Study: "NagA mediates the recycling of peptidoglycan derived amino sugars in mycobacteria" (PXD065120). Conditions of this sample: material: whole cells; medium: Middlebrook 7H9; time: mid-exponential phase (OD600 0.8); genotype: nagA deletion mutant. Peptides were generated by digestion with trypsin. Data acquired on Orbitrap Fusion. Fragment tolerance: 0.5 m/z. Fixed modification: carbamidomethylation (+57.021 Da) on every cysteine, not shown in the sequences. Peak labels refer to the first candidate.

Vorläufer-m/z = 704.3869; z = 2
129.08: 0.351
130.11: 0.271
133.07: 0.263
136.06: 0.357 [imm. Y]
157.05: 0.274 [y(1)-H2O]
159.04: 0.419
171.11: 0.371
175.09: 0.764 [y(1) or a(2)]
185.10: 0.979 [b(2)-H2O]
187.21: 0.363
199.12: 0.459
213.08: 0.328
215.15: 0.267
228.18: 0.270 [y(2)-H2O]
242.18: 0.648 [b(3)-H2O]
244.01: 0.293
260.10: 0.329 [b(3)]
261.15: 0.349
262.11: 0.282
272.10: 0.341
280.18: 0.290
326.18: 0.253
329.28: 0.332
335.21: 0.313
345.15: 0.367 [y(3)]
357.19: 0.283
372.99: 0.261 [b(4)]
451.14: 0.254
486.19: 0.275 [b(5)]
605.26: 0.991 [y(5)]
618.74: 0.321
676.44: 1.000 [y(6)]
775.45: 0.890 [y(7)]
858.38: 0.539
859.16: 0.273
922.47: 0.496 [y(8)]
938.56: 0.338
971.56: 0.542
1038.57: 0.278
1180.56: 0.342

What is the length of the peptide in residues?
Its length is 13 residues.

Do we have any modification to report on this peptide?
Yes, report oxidation on M6.

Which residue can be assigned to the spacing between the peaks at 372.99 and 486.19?
Spacing 113.20 -> leucine or isoleucine (L/I), residue mass 113.08.

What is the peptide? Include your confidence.
TTGLLM[+15.9949]VAPYVAR
Estimated probability: 99%
Could also be: n/a

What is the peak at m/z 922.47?
Peak m/z 922.47 -> y(8): the last 8 residues (MVAPYVAR), charge 1+.

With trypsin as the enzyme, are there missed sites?
Missed cleavages: none.